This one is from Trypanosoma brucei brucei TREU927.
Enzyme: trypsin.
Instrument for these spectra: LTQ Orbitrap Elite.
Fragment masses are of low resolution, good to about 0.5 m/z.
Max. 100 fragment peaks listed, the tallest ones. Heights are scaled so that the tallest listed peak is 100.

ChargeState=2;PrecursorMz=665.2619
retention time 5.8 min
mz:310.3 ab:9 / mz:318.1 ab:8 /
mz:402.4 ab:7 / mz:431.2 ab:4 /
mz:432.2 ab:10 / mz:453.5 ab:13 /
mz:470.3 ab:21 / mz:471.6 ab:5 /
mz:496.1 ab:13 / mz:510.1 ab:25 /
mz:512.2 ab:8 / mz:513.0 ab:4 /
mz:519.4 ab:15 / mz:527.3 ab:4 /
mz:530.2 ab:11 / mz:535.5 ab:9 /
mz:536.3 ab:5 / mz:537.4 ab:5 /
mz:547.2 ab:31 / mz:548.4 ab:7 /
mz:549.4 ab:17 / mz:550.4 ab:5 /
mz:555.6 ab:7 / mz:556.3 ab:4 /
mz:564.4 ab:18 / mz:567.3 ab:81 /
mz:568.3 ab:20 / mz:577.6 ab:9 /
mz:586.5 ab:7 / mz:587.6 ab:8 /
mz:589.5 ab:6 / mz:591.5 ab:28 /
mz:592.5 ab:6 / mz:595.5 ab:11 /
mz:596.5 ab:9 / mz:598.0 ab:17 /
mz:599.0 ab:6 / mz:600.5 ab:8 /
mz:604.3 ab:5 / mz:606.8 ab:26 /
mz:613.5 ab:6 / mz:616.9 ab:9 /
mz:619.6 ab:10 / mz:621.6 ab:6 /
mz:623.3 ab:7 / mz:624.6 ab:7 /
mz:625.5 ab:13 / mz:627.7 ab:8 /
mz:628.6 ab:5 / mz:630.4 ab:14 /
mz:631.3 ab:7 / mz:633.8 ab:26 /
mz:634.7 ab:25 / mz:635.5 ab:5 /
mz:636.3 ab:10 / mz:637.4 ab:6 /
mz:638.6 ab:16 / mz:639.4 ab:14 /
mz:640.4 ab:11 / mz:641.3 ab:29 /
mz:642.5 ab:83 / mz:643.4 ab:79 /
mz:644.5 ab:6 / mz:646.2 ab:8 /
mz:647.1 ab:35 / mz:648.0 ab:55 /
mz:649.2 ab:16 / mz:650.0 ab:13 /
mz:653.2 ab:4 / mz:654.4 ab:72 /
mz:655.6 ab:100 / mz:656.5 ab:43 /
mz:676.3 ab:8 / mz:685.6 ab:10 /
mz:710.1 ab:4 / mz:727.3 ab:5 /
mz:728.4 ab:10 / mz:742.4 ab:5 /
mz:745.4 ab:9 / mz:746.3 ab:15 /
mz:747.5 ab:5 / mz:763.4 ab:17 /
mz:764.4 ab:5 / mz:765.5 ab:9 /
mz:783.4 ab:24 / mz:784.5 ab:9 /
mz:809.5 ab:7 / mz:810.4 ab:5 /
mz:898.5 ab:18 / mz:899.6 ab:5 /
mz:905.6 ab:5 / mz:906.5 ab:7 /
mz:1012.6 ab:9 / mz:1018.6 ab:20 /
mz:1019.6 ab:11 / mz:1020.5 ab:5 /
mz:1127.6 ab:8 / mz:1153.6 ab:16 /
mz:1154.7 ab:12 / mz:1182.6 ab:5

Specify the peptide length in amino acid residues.
Residue count: 12.

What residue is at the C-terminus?
The residue is valine (V).

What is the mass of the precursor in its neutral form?
1328.509 Da, obtained as 2 × (m/z − 1.00728).

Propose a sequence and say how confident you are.
SDDNDESPHTNV
Reliability: 99%

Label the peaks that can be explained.
470.3 y4; 567.3 y5; 654.4 y6; 783.4 y7; 898.5 y8; 1127.6 y10; 564.4 y10^2; 318.1 b3; 432.2 b4; 547.2 b5; 676.3 b6; 763.4 b7; 549.4 y5-H2O; 636.3 y6-H2O; 530.2 b5-NH3; 746.3 b7-NH3; 568.3 y5 M+1; 747.5 b7-NH3 M+1; 764.4 b7 M+1; 784.5 y7 M+1; 899.6 y8 M+1